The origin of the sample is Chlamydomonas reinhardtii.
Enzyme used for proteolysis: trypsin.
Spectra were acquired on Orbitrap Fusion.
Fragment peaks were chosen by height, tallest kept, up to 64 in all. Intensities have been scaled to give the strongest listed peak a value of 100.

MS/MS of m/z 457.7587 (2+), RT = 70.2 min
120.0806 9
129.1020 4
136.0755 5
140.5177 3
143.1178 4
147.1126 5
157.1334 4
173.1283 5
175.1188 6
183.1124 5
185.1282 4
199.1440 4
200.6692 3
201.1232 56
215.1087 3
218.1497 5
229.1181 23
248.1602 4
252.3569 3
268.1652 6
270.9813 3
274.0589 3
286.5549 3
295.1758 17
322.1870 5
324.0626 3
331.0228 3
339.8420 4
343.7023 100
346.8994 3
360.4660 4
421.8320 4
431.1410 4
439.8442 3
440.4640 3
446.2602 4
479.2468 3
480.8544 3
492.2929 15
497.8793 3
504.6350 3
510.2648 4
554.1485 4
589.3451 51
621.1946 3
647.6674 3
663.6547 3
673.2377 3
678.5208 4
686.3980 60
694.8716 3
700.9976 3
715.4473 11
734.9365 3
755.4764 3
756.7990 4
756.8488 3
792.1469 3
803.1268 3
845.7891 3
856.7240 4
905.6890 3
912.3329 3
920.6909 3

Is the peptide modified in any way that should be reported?
Negative.

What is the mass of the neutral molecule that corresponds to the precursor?
First m/z − 1.00728, then × 2: 913.503 Da.

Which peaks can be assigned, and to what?
y1 +R = 175.1188, y2 +F = 322.1870, y4 +GL = 492.2929, y5 +P = 589.3451, y5(2+) = 295.1758, y6 +P = 686.3980, y6(2+) = 343.7023, b2 +VE = 229.1181, a2 = 201.1232, internal PGL = 268.1652, imm F = 120.0806

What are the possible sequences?
VEPPGLFR (prob. 0.99)